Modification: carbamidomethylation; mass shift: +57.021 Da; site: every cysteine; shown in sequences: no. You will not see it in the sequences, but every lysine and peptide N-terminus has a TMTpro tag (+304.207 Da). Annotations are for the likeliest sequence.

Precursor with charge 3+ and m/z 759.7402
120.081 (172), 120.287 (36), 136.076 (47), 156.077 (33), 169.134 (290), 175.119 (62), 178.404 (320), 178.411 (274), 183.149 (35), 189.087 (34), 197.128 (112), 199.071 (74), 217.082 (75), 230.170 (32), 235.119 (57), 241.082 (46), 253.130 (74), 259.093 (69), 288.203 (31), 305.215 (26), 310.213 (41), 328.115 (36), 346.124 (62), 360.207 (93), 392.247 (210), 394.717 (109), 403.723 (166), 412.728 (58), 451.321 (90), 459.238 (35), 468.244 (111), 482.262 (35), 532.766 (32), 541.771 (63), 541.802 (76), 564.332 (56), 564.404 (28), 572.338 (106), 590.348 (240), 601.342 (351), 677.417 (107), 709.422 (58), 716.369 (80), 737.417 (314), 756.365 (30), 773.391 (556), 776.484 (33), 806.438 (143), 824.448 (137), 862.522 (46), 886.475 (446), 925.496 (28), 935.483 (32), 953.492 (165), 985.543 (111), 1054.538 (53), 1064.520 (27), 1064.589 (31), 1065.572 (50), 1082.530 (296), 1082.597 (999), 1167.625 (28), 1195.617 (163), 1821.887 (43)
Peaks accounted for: 175.119 [y1 +R] | 288.203 [y2 +L] | 601.342 [y5 +GQQ] | 716.369 [y6 +D] | 773.391 [y7 +G] | 886.475 [y8 +L] | 985.543 [y9 +V] | 1082.597 [y10 +P] | 541.802 [y10 2+] | 392.247 [b1 +S] | 590.348 [b3 +PT] | 737.417 [b4 +F] | 824.448 [b5 +S] | 953.492 [b6 +E] | 1082.530 [b7 +E] | 1195.617 [b8 +L] | 756.365 [y7-NH3] | 1064.589 [y10-H2O] | 1065.572 [y10-NH3] | 572.338 [b3-H2O] | 806.438 [b5-H2O] | 935.483 [b6-H2O] | 1064.520 [b7-H2O] | 709.422 [a4] | 925.496 [a6] | 1054.538 [a7] | 1167.625 [a8] | 169.134 [internal PV-CO] | 189.087 [internal SE-CO] | 197.128 [internal PV] | 199.071 [internal SE-H2O] | 217.082 [internal SE] | 241.082 [internal EE-H2O] | 259.093 [internal EE] | 310.213 [internal LPV] | 328.115 [internal SEE-H2O] | 346.124 [internal SEE] | 482.262 [internal PVLGD] | 120.081 [imm. F] | 305.215 [whole tag]
Putative peptide: SPTFSEELPVLGDGQQLR (confident, 99%)
Modified residues: only the fixed ones
Mass error: +0.6 ppm
Share of listed intensity explained: 75%
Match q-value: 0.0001
Protein: Spindle and centriole-associated protein 1 (SPICE1, Q8N0Z3)
Position in protein: 640-657
Residues the ladder does not order: P2-T3, G14-Q16

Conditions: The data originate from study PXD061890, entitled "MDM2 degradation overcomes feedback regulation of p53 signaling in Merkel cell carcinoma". organism=Homo sapiens. Cells lysed in 8 M urea/EPPS, reduced (TCEP), alkylated (iodoacetamide), methanol-chloroform precipitated, trypsin digested, TMT labelled and fractionated; analysed on Orbitrap Fusion Lumos. The proteins had been digested by trypsin. Tandem mass spectra were obtained on Orbitrap Fusion Lumos by means of HCD fragmentation.